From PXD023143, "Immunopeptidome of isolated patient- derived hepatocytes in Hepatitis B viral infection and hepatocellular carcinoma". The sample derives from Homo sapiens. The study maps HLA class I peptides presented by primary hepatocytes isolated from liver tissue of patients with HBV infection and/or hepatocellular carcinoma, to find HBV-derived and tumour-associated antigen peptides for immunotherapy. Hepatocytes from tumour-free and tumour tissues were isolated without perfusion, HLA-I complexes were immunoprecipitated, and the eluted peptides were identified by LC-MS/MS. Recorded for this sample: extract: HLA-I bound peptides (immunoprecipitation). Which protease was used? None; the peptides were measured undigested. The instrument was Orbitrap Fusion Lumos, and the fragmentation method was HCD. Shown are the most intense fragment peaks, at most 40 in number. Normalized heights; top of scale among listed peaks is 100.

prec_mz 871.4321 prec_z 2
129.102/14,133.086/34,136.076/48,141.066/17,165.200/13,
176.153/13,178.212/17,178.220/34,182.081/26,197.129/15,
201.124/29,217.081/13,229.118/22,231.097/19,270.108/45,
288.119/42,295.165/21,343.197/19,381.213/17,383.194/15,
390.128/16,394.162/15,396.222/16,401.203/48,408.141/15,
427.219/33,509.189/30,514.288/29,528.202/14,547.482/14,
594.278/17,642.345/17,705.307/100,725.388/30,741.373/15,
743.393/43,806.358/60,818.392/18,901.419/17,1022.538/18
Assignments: y1 +Y 182.08, y2 +L 295.17, b3 +ASE 288.12, b4 +I 401.20, b5 +L 514.29, b6 +Q 642.35, b7 +T 743.39, b2-H2O 141.07, b3-H2O 270.11, b4-H2O 383.19, b7-H2O 725.39, internal LQT 343.20, internal EYD-H2O 390.13, internal TEY 394.16, internal EYD 408.14, internal PVTE 427.22, internal TEYD 509.19, internal PVTEYD 705.31, Y immonium 136.08
Sequence: ASEILQTPVTEYDLY (confidence 99%)
Elemental formula: C79H120N16O28
Theoretical neutral mass: 1740.8458 Da
Bonds covered: 7 of 14
Taxon: Homo sapiens